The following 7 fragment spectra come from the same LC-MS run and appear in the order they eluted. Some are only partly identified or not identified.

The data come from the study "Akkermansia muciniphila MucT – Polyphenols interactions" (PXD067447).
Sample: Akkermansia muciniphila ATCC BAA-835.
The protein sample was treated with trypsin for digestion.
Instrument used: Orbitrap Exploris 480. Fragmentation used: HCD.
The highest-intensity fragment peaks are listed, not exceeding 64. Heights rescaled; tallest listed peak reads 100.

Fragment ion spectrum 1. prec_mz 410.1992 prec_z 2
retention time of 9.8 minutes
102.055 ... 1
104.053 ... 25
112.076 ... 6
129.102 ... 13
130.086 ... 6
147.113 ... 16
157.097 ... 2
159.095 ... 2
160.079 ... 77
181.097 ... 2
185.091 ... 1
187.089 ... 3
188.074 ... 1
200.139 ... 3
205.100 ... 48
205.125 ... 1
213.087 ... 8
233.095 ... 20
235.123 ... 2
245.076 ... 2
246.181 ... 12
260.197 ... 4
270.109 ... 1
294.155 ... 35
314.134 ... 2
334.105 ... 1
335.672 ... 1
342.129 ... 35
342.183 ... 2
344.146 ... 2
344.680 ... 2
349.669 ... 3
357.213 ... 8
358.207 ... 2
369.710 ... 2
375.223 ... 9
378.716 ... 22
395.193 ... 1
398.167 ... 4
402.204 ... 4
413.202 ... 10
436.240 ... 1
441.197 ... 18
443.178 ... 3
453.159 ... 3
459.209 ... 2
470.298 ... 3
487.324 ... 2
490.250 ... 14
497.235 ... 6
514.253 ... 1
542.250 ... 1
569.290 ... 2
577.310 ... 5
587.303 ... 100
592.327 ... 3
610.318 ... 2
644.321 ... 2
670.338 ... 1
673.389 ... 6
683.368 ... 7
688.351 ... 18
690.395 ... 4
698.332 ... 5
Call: MTPDEVK
ID confidence: confident
Theoretical neutral mass: 818.3844 Da
Matched peaks:
  102.055 imm. E
  104.053 imm. M
  129.102 y_1-H2O
  130.086 y_1-NH3
  147.113 y_1
  185.091 int(PD-CO)
  205.100 a_2
  213.087 int(PD)
  233.095 b_2
  245.076 int(DE)
  246.181 y_2
  294.155 y_5^2+
  314.134 int(TPD)
  335.672 y_6-H2O^2+
  342.129 int(PDE)
  344.146 int(DEV)
  344.680 y_6^2+
  357.213 y_3-H2O
  375.223 y_3
  441.197 int(PDEV)
  443.178 int(TPDE)
  490.250 y_4
  569.290 y_5-H2O
  587.303 y_5
  670.338 y_6-H2O
  688.351 y_6

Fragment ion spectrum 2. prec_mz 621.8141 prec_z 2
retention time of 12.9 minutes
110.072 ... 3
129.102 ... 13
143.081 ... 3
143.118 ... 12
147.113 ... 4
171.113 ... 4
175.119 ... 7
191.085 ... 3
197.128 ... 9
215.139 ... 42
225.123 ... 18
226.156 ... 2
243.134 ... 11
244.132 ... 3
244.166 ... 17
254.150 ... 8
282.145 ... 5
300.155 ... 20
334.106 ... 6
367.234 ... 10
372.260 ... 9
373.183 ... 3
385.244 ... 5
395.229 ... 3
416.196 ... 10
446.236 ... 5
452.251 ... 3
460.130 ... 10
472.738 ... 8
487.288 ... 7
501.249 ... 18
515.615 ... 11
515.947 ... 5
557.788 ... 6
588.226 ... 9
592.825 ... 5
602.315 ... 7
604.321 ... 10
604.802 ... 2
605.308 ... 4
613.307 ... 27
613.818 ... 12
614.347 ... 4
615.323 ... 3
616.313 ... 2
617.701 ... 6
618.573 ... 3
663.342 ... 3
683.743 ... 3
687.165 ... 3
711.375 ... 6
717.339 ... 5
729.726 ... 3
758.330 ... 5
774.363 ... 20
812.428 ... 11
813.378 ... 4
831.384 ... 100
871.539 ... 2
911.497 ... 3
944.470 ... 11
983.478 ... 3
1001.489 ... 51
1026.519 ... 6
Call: not identified

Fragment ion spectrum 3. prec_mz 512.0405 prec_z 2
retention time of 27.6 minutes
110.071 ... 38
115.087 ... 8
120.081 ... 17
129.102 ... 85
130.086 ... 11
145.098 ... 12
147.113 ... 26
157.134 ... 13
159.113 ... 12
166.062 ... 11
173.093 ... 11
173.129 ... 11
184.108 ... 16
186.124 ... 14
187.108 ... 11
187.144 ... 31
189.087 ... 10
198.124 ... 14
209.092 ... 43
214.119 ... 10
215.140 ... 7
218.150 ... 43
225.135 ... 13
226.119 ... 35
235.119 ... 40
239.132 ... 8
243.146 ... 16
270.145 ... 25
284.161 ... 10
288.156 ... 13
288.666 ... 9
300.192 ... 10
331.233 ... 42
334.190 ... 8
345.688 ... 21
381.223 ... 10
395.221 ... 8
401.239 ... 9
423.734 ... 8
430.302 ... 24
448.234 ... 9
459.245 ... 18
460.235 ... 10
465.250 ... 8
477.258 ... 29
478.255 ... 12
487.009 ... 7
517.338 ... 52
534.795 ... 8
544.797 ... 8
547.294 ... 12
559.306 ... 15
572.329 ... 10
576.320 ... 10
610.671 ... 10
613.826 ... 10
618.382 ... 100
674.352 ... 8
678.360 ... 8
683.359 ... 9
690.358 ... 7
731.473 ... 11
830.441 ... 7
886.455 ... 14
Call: unassigned

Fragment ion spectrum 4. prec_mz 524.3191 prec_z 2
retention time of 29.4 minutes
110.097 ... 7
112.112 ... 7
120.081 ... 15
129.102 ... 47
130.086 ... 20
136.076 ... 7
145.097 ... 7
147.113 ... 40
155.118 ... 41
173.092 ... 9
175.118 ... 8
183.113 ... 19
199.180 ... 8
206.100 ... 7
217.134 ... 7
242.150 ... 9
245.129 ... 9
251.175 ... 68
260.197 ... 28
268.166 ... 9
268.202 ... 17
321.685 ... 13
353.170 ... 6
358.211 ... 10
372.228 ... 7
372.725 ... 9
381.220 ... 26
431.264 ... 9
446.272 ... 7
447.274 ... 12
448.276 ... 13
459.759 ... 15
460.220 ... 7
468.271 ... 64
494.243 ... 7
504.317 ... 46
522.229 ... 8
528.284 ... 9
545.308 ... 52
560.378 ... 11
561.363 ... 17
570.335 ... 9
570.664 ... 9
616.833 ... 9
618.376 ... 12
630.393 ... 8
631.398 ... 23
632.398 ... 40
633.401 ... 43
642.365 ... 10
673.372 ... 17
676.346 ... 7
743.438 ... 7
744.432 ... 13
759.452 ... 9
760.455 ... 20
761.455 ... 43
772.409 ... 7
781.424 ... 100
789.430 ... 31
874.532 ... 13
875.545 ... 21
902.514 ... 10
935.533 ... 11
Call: no confident match

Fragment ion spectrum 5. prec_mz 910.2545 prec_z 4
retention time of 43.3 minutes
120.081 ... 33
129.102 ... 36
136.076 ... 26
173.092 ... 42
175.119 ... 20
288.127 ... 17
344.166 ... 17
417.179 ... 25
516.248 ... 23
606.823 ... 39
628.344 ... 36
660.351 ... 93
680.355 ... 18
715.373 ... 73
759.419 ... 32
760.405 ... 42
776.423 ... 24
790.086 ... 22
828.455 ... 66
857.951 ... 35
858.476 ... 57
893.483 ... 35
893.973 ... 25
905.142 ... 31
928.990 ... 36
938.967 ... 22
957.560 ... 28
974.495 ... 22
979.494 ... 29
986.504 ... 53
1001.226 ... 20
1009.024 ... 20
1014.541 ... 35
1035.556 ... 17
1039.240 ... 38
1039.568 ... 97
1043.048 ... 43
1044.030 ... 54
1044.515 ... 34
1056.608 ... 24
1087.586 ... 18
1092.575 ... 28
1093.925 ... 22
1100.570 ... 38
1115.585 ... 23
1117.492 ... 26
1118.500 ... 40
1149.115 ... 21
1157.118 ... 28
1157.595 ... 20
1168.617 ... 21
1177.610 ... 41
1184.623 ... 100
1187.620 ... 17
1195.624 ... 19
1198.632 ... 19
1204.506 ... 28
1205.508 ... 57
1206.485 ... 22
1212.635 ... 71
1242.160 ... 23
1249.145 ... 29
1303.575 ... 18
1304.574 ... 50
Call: no confident match
A peptide near this m/z would explain some peaks: FTGLLIEHFEGKFPTWLSPEQVR, charge 3, m/z 911.15; its peaks: y_1 175.119, y_5 628.344, y_6 715.373, y_7 828.455, y_8 1014.541, y_9 1115.585, y_10 1212.635

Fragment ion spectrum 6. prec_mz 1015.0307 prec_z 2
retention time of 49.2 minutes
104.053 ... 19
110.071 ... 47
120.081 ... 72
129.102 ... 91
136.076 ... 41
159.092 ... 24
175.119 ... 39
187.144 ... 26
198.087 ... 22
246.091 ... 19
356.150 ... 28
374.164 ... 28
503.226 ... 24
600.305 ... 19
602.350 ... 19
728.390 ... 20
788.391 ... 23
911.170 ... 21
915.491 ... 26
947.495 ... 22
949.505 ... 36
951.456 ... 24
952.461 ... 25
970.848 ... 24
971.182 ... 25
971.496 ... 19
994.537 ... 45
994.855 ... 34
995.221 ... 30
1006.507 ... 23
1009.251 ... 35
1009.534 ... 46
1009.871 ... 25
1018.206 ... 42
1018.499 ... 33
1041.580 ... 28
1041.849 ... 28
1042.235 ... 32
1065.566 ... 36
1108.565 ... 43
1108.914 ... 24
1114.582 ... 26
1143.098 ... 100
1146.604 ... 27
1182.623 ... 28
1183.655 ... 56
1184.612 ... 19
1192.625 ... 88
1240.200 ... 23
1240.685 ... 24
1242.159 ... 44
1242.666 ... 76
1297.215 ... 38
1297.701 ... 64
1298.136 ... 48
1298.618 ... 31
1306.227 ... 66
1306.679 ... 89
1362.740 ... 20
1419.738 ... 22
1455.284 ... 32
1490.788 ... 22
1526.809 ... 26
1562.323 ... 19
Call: not identified

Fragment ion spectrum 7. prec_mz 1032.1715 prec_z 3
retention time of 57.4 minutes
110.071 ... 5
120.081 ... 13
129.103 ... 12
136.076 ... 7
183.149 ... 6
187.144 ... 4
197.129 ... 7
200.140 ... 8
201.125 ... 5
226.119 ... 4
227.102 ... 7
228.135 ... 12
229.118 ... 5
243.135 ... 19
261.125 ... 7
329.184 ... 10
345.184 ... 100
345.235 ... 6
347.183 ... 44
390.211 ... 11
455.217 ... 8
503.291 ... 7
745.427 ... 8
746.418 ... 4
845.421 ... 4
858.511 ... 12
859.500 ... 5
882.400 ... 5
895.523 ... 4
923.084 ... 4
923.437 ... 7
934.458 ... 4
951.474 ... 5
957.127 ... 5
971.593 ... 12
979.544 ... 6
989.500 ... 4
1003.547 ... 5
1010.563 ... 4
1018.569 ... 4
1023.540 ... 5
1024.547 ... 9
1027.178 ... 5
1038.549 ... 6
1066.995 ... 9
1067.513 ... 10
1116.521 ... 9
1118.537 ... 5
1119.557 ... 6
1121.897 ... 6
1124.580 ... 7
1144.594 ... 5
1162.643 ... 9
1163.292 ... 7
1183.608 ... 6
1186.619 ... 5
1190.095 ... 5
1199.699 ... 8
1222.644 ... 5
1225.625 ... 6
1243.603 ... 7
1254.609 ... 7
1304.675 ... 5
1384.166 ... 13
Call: no confident match